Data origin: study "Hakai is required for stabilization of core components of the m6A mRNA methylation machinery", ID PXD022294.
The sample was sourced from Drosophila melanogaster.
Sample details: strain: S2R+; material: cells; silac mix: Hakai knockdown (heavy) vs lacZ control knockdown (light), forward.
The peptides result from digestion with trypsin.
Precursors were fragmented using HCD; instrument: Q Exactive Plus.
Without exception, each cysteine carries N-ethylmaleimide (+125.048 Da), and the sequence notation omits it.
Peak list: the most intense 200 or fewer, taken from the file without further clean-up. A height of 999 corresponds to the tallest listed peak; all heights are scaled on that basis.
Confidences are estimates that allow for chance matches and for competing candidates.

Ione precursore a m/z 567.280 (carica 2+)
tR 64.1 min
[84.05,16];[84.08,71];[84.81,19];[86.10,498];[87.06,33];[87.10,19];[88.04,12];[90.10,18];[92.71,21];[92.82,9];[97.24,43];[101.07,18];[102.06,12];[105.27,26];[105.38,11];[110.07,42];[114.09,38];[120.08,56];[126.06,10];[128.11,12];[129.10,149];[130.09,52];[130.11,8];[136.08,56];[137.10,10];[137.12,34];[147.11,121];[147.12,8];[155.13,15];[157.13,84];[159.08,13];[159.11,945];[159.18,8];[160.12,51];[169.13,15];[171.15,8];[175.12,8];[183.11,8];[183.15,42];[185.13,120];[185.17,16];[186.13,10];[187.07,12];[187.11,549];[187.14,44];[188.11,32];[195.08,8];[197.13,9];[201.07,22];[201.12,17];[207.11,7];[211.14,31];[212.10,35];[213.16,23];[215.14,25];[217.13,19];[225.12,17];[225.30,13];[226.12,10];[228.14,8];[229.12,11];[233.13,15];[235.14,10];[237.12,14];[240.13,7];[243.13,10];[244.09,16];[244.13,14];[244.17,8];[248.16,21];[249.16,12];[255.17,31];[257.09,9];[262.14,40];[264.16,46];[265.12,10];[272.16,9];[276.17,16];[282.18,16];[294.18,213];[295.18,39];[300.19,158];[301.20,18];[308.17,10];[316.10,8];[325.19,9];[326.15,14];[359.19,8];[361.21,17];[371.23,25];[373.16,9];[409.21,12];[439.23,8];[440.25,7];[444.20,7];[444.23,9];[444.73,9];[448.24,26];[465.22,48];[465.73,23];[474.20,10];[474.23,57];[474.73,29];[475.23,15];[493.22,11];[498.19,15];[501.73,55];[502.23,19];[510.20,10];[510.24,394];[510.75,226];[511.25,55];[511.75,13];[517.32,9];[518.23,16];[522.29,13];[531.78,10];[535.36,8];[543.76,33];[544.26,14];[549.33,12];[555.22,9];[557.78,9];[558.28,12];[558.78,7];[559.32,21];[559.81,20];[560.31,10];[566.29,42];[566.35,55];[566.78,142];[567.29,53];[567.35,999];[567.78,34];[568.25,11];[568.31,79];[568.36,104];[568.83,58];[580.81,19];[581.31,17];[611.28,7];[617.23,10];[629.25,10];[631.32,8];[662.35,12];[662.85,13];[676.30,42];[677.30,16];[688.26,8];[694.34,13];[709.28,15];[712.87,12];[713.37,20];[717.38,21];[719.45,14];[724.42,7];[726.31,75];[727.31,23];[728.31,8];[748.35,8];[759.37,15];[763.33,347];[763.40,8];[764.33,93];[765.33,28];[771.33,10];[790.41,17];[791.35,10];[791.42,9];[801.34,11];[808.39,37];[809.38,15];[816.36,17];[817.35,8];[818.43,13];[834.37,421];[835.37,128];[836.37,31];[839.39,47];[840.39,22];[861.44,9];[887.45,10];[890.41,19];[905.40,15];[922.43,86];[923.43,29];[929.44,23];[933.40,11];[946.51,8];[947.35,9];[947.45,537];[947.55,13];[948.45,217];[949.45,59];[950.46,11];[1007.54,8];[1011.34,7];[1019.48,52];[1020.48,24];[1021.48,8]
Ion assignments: 147.11 -> y(1) +K | 262.14 -> y(2) +D | 361.21 -> y(3) +V | 448.24 -> y(4) +S | 676.30 -> y(5) +C | 763.33 -> y(6) +S | 834.37 -> y(7) +A | 947.45 -> y(8) +L | 474.23 -> y(8)²⁺ | 187.11 -> b(2) +SV | 300.19 -> b(3) +L | 371.23 -> b(4) +A | 129.10 -> y(1)-H2O | 130.09 -> y(1)-NH3 | 244.13 -> y(2)-H2O | 373.16 -> y(6)-H2O²⁺ | 816.36 -> y(7)-H2O | 929.44 -> y(8)-H2O | 465.22 -> y(8)-H2O²⁺ | 282.18 -> b(3)-H2O | 440.25 -> b(5)-H2O | 159.11 -> a(2) | 558.28 -> precursor-H2O²⁺ | 157.13 -> int LA-CO | 159.08 -> int AS | 185.13 -> int LA | 185.17 -> int VL-CO | 213.16 -> int VL | 272.16 -> int LAS | 316.10 -> int SC | 84.08 -> Imm-K-NH3 | 86.10 -> Imm-L/I | 88.04 -> Imm-D | 87.10 -> Imm-L/I M+1 | 130.11 -> y(1)-H2O M+1 | 160.12 -> a(2) M+1 | 186.13 -> int LA M+1 | 188.11 -> b(2) M+1 | 301.20 -> b(3) M+1 | 465.73 -> y(8)-H2O²⁺ M+1 | 474.73 -> y(8)²⁺ M+1 | 475.23 -> y(8)²⁺ M+2 | 558.78 -> precursor-H2O²⁺ M+1 | 677.30 -> y(5) M+1 | 764.33 -> y(6) M+1 | 765.33 -> y(6) M+2 | 817.35 -> y(7)-H2O M+1 | 835.37 -> y(7) M+1 | 836.37 -> y(7) M+2 | 948.45 -> y(8) M+1 | 949.45 -> y(8) M+2 | 950.46 -> y(8) M+3
Candidates, best first:
1. SVLASCSVDK [0.99]
Modified residues: only the fixed ones; Share of listed intensity explained: 52%; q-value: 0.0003; Source protein: Glutamate-rich WD repeat-containing protein 1 (l(2)09851, Q8SYL1); Location: 283-292; Organism: Drosophila melanogaster; Order not shown by the fragments: S1-V2